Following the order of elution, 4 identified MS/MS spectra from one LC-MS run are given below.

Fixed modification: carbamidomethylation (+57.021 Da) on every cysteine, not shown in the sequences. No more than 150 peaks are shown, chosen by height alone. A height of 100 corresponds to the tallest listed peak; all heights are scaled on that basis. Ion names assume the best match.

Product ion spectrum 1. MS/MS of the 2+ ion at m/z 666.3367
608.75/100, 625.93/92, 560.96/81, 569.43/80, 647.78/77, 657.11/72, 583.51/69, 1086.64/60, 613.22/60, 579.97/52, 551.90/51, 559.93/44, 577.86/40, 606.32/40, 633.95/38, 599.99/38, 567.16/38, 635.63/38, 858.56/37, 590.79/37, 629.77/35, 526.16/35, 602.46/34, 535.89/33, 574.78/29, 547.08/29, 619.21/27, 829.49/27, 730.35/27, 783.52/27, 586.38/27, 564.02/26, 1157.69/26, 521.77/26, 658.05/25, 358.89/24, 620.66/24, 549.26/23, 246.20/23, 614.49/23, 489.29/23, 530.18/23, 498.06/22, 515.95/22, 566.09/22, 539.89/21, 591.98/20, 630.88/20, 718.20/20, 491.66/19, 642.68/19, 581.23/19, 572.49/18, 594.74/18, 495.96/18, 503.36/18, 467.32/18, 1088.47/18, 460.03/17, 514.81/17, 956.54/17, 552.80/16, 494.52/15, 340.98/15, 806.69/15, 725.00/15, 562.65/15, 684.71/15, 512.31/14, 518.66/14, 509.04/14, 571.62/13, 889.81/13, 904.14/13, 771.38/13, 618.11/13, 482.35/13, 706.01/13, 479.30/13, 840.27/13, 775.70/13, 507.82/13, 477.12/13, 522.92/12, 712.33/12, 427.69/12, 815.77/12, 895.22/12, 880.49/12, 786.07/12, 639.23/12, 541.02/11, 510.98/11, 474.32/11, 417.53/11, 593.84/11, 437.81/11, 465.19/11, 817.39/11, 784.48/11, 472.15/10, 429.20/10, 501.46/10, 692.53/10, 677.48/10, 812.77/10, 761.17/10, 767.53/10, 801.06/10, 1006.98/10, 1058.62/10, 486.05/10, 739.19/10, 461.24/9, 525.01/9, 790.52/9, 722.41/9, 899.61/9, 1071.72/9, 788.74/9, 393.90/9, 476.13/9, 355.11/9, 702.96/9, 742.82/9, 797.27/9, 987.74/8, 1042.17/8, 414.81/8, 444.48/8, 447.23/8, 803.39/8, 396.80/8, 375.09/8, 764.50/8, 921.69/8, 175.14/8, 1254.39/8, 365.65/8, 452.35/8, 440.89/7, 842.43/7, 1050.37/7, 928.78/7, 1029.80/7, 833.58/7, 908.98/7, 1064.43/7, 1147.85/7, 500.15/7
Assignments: {"175.14": "y1", "246.20": "y2", "375.09": "y3", "503.36": "y4", "602.46": "y5", "858.56": "y7", "987.74": "y8", "1088.47": "y9", "474.32": "b4", "829.49": "b7", "1086.64": "b9", "1157.69": "b10", "730.35": "b6 or y6", "657.11": "prec-H2O²⁺"}
Call: SRTEQQVQEAR
Conf.: 0.90
Close rivals: none
Intensity explained: 12%

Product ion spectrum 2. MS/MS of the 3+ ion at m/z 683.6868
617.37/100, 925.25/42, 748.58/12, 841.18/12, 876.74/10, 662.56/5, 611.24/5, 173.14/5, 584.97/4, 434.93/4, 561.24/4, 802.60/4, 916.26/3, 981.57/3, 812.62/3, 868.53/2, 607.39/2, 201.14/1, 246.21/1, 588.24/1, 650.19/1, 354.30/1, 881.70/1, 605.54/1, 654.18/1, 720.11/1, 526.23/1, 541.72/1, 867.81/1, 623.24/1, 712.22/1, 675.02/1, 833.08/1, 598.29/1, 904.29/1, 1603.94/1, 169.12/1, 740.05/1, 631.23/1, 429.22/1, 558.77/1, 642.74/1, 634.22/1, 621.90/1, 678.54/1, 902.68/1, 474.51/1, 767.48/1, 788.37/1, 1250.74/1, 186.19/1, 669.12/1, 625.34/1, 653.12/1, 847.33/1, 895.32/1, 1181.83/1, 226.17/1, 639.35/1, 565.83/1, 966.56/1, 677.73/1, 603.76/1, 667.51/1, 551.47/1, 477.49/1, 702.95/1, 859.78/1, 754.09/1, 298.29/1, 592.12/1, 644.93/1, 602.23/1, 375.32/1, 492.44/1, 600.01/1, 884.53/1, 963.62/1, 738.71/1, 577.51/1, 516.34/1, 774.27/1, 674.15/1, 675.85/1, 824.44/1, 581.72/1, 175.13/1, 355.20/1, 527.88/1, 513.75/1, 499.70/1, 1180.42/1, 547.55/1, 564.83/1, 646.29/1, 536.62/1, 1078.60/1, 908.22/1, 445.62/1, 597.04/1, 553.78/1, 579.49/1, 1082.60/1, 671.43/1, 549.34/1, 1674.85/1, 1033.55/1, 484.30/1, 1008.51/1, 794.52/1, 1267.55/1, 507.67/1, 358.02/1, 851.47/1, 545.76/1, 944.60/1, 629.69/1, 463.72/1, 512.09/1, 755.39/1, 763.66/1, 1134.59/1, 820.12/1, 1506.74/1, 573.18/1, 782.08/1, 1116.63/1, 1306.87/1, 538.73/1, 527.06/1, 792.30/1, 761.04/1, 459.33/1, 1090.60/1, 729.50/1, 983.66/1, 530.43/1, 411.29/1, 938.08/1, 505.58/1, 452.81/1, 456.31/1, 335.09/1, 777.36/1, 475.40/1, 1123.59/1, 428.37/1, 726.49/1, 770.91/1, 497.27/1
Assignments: {"868.53": "y7", "434.93": "y7²⁺", "662.56": "y11²⁺", "748.58": "y13²⁺", "812.62": "y14²⁺", "841.18": "y15²⁺", "561.24": "y15³⁺", "876.74": "y16²⁺", "584.97": "y16³⁺", "925.25": "y17²⁺", "617.37": "y17³⁺", "611.24": "b7", "916.26": "y17-H2O²⁺", "173.14": "a2"}
Call: TVPAGKGDQIVDAHREEAR
Conf.: 0.99
Close rivals: none
Intensity explained: 79%

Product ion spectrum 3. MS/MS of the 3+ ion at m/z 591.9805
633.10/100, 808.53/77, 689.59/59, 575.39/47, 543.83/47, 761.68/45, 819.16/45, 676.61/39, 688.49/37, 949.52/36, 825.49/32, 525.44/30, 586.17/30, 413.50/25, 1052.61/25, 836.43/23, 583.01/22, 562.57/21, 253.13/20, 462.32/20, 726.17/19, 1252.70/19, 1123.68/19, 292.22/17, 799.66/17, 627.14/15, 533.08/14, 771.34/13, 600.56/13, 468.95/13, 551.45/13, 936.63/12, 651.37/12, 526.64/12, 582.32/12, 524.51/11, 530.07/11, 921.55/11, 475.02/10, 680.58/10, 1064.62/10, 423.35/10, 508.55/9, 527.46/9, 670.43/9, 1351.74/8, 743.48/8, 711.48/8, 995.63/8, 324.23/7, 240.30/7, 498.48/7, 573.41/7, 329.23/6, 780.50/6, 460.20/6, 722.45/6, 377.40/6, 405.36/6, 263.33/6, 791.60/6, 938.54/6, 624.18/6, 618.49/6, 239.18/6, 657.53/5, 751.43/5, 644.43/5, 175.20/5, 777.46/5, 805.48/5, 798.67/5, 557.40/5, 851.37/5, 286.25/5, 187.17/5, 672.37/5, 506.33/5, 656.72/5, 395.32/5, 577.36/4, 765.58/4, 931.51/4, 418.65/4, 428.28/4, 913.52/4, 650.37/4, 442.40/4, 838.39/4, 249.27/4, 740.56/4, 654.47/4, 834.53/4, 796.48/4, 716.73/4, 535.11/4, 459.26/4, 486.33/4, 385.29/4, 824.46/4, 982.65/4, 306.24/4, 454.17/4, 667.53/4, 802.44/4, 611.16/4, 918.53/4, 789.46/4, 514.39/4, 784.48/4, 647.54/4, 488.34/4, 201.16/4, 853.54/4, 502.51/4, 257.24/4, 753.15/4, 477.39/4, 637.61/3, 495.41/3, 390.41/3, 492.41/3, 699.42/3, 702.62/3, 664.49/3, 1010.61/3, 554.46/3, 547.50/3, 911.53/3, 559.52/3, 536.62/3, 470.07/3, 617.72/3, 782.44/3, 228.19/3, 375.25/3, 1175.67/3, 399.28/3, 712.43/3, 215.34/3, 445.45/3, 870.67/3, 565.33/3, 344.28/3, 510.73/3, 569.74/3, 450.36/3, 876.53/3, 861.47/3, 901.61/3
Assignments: {"175.20": "y1", "462.32": "y4", "575.39": "y5", "688.49": "y6", "825.49": "y7", "413.50": "y7²⁺", "938.54": "y8", "995.63": "y9", "1052.61": "y10", "1123.68": "y11", "562.57": "y11²⁺", "1252.70": "y12", "627.14": "y12²⁺", "1351.74": "y13", "676.61": "y13²⁺", "726.17": "y14²⁺", "761.68": "y15²⁺", "819.16": "y16²⁺", "253.13": "b2", "324.23": "b3", "423.35": "b4", "651.37": "b6", "722.45": "b7", "836.43": "b9", "949.52": "b10", "543.83": "b11²⁺", "600.56": "b12²⁺", "670.43": "y6-H2O", "921.55": "y8-NH3 or a10", "586.17": "prec-H2O³⁺"}
Call: HDAVVEAGGLHIIGTER
Conf.: 0.99
Close rivals: none
Intensity explained: 42%

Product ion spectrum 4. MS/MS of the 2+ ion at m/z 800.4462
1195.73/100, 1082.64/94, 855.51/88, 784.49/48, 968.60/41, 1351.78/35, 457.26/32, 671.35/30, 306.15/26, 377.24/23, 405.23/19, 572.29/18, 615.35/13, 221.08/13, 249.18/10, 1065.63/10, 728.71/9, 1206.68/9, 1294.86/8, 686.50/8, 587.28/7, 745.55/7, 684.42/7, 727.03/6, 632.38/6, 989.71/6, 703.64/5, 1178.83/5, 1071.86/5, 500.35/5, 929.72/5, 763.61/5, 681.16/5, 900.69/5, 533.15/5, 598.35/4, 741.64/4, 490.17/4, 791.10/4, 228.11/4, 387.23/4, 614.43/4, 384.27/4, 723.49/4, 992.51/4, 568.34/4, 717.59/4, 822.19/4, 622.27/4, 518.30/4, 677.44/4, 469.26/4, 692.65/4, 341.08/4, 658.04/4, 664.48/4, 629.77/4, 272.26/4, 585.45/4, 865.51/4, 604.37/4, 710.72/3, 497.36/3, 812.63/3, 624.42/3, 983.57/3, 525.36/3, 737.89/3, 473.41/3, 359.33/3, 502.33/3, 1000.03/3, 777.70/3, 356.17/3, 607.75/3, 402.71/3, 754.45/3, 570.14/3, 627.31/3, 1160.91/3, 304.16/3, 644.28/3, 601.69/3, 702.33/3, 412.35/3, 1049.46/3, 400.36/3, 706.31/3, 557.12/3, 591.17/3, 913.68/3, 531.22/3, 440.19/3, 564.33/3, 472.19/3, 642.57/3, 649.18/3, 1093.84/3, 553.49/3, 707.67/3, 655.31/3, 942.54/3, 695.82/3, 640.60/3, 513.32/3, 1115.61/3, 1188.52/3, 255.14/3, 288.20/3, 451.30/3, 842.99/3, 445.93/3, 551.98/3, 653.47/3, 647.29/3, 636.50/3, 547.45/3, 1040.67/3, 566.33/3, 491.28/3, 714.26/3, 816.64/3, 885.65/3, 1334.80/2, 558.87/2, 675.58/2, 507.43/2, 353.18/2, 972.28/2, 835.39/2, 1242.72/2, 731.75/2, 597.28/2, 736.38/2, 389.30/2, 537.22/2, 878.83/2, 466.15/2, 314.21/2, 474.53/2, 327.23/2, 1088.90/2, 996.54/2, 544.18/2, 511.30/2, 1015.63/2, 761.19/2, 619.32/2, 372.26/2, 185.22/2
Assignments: {"272.26": "y2", "400.36": "y3", "457.26": "y4", "572.29": "y5", "671.35": "y6", "784.49": "y7", "855.51": "y8", "968.60": "y9", "1082.64": "y10", "1195.73": "y11", "1294.86": "y12", "1351.78": "y13", "249.18": "b2", "306.15": "b3", "405.23": "b4", "518.30": "b5", "632.38": "b6", "745.55": "b7", "255.14": "y2-NH3", "1065.63": "y10-NH3", "1334.80": "y13-NH3", "288.20": "b3-H2O", "387.23": "b4-H2O", "500.35": "b5-H2O", "614.43": "b6-H2O", "615.35": "b6-NH3", "221.08": "a2", "377.24": "a4", "604.37": "a6"}
Call: TFGVINLALVDGQPR
Conf.: 0.99
Close rivals: none
Intensity explained: 62%

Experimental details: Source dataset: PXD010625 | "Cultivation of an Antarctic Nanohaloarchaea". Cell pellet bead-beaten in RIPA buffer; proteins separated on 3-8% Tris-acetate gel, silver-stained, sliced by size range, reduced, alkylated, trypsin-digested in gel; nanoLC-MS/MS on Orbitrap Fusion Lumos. Experimental condition: run type: fraction series; organism: Candidatus Nanohaloarchaeum antarcticus with Halorubrum lacusprofundi (enrichment co-culture); material: cells (whole cell protein extract); extract: SDS-PAGE gel slice, in-gel trypsin digest; fraction: gel slice 95-175 kDa. Peptides were generated by digestion with trypsin. Instrument used: Orbitrap Fusion Lumos. Fragment tolerance: 0.5 m/z.